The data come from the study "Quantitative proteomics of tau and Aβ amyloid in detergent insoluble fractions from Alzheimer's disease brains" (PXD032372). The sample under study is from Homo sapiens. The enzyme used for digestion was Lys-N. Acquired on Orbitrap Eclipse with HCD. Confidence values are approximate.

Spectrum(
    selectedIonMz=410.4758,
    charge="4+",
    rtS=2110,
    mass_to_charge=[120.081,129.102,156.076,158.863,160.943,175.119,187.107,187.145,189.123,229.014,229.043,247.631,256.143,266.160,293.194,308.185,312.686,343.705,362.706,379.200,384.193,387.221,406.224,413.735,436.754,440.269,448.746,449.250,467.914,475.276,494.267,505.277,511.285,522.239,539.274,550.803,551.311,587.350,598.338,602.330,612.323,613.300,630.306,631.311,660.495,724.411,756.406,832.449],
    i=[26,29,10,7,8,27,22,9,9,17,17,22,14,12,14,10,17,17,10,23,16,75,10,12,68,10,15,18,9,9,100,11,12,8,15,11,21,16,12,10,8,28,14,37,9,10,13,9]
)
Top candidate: KHC(+57.02)ILDVSANAVRR
Estimated probability: 99%
Next best: none
Mods: carbamidomethylation on C3 | Molecular formula: C68H119N25O20S | Calculated monoisotopic mass: 1637.8784 Da | Error: -2.6 ppm | Matched intensity: 44% | Backbone bonds with an ion: 8 of 13 | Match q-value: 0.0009 | Protein's organism: Homo sapiens | Cleavage: one end was not made by the enzyme | Order taken from the database: K1-H2, C3-I4, N10-R13
Labelled peaks: 175.119 is y1 | 187.107 is VS internal | 266.160 is b2 | 308.185 is y5++ | 343.705 is y6++ | 384.193 is b6++ | 387.221 is y7++ | 436.754 is y8++ | 494.267 is y9++ | 539.274 is b4 | 550.803 is y10++ | 598.338 is y5-NH3 | 756.406 is y7-NH3